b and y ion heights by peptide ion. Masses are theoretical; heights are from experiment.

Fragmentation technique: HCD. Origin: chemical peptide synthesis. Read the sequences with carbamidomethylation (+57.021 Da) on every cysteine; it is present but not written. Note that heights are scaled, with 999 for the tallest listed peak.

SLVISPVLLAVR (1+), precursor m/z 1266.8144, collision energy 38
175.119 <749> [y(1)]
201.123 <823> [b(2)]
274.187 <108> [y(2)]
300.192 <999> [b(3)]
345.224 <138> [y(3)]
413.276 <219> [b(4)]
458.309 <94> [y(4)]
500.308 <213> [b(5)]
571.393 <104> [y(5)]
597.361 <100> [b(6)]
696.429 <113> [b(7)]
767.514 <169> [y(7)]
809.513 <71> [b(8)]
854.546 <79> [y(8)]
967.630 <41> [y(9)]

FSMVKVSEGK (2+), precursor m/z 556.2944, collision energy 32
147.113 <468> [y(1)]
204.134 <654> [y(2)]
235.108 <521> [b(2)]
297.159 <78> [b(5)(2+)]
333.177 <64> [y(3)]
366.148 <212> [b(3)]
373.724 <92> [y(7)(2+)]
420.209 <401> [y(4)]
439.244 <551> [y(8)(2+)]
465.217 <150> [b(4)]
482.760 <999> [y(9)(2+)]
519.277 <489> [y(5)]
647.372 <802> [y(6)]
692.380 <211> [b(6)]
746.441 <533> [y(7)]
877.481 <469> [y(8)]
908.455 <112> [b(8)]
964.513 <372> [y(9)]

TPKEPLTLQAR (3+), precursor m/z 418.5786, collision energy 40
175.119 <780> [y(1)]
199.108 <119> [b(2)]
228.626 <37> [b(4)(2+)]
246.156 <346> [y(2)]
277.153 <151> [b(5)(2+)]
327.203 <213> [b(3)]
333.695 <22> [b(6)(2+)]
374.215 <999> [y(3)]
456.245 <561> [b(4)]
487.299 <882> [y(4)]
553.298 <223> [b(5)]
588.346 <905> [y(5)]
666.382 <102> [b(6)]
701.430 <46> [y(6)]
767.430 <36> [b(7)]
798.483 <87> [y(7)]
927.526 <33> [y(8)]